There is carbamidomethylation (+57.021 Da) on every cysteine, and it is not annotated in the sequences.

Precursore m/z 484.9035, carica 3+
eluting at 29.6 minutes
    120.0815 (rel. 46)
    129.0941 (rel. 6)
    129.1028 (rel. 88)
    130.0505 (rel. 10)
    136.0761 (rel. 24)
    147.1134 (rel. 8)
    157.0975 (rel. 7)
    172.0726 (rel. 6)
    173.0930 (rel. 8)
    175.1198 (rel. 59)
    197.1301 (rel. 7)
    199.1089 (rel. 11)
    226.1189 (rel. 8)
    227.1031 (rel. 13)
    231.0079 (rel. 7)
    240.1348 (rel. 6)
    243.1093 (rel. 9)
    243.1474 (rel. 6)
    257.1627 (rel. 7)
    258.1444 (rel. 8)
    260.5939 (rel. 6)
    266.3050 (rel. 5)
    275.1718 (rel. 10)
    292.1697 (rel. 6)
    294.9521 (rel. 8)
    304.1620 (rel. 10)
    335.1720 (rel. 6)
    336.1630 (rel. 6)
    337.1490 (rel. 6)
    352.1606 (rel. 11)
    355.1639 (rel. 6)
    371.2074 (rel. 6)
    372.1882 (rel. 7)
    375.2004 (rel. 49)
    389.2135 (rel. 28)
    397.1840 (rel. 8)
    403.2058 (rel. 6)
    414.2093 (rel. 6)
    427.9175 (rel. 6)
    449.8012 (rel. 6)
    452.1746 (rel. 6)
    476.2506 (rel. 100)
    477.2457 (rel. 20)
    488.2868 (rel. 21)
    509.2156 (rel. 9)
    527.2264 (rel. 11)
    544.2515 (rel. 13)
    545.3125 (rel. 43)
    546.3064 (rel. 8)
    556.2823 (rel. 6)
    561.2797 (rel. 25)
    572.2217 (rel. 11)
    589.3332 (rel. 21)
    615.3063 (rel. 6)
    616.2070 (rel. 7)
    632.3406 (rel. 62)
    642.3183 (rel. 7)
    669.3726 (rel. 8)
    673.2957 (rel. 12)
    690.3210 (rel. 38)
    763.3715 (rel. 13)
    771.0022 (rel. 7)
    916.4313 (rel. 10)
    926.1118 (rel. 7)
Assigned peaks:
147.1134,y1 +K
275.1718,y2 +Q
389.2135,y3 +N
488.2868,y4 +V
545.3125,y5 +G
632.3406,y6 +S
763.3715,y7 +M
243.1474,b2 +KN
414.2093,b4 +GN
561.2797,b5 +F
690.3210,b6 +E
129.1028,y1-18
257.1627,y2-18
258.1444,y2-17
371.2074,y3-18
372.1882,y3-17
615.3063,y6-17
226.1189,b2-17
397.1840,b4-17
544.2515,b5-17
673.2957,b6-17
337.1490,b6-17^2+
120.0815,immonium F
First choice: KNGNFEMSGVNQK
ID confidence: 99%
Modifications: none
Chemical formula: C60H97N19O21S
Theoretical neutral mass: 1451.6827 Da
Bonds covered: 10 of 12
Protein: Alpha-1,3-mannosyl-glycoprotein 4-beta-N-acetylglucosaminyltransferase C (MGAT4C, Q9UBM8)
Organism: Homo sapiens
Precursor neutral mass: 1451.689 Da
Order not fixed by the main ion series: K1-N2, G3-N4

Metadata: The specimen is from Homo sapiens. Spectra were acquired by HCD fragmentation.